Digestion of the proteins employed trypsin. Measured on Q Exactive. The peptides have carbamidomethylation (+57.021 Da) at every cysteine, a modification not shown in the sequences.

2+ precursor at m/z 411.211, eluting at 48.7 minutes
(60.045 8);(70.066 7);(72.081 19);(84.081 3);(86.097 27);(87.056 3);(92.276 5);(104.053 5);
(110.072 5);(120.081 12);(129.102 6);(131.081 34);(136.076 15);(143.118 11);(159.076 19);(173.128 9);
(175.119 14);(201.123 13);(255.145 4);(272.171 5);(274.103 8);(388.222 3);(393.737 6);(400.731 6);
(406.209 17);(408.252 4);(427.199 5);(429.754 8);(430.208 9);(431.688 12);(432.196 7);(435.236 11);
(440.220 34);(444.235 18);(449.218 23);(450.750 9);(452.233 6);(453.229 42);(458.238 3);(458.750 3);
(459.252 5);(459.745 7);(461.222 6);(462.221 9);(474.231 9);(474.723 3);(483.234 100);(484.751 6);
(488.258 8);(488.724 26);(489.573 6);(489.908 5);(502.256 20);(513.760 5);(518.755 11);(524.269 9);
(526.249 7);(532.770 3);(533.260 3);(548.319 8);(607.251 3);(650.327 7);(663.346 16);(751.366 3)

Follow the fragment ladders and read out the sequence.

Precursor (2+) at m/z 411.211: neutral mass 820.407 Da.

Stepping through the y ions from the C-terminus, beginning from water plus a proton (19.018):
y1 175.119: +156.101 = R
y2 272.171: +97.052 = P
y3 435.236: +163.065 = Y
y4 548.319: +113.083 = L/I
y5 663.346: +115.027 = D
Final y -> MH+: 158.07 = possibly A + S, or G + T

Starting from a proton (1.007), the b series reads from the N-terminus:
b2 159.076: +158.069 = possibly A + S, or G + T
b3 274.103: +115.027 = D

From these steps alone: <gap 158.069>DLYPR. Mass does not tell L from I, so L stands for either.

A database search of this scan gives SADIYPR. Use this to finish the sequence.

Gap 158.069 -> SA (158.069)
The peptide's calculated mass is 820.408 Da.

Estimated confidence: 99%
Peak labels: {"175.119": "y1 +R", "272.171": "y2 +P", "435.236": "y3 +Y", "548.319": "y4 +I", "663.346": "y5 +D", "159.076": "b2 +SA", "274.103": "b3 +D", "255.145": "y2-17", "60.045": "a1", "131.081": "a2", "70.066": "imm(P)", "86.097": "imm(L/I)", "136.076": "imm(Y)"}